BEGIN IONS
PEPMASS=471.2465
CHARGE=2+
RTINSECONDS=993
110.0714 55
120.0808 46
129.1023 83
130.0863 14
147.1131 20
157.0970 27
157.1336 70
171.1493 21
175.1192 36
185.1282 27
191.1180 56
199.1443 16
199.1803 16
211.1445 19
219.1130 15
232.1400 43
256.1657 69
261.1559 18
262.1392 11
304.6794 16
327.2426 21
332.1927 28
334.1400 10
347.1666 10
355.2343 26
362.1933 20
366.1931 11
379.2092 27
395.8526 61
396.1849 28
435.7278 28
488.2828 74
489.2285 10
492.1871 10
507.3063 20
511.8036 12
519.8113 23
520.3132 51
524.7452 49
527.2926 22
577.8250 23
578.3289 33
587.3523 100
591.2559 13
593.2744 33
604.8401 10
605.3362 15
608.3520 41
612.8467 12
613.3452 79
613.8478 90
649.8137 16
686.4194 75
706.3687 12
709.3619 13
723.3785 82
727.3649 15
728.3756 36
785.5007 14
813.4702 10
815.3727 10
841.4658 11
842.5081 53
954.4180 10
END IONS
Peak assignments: 175.1192 y1 +R, 232.1400 y2 +G, 379.2092 y3 +F, 507.3063 y4 +K, 608.3520 y5 +T, 304.6794 y5++, 723.3785 y6 +D, 362.1933 y6++, 435.7278 y7++ +F, 219.1130 b2 +AF, 334.1400 b3 +D, 347.1666 b6-NH3++, 191.1180 a2, 120.0808 imm. F
Call: AFDTKFGR - very strong
Modified residues: none | Chemical formula: C43H64N12O12 | Explained intensity: 22% | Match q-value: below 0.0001 | Protein's organism: Akkermansia muciniphila | Observed mass: 940.478 Da
Likely also present: VGVVVGVANK (2+, m/z 471.29): 147.1131 y1, 157.0970 b2, 256.1657 b3, 261.1559 y2, 332.1927 y3, 355.2343 b4, 488.2828 y5, 587.3523 y6, 686.4194 y7, 842.5081 y9

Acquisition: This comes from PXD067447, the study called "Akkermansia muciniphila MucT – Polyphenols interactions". Derived from Akkermansia muciniphila ATCC BAA-835. Conditions of this sample: strain: MucT (ATCC BAA-835); material: cells; medium: basal medium; treatment: vehicle control; time: 21 h. The digesting enzyme was trypsin. The instrument in this experiment was Orbitrap Exploris 480; ions were fragmented by HCD.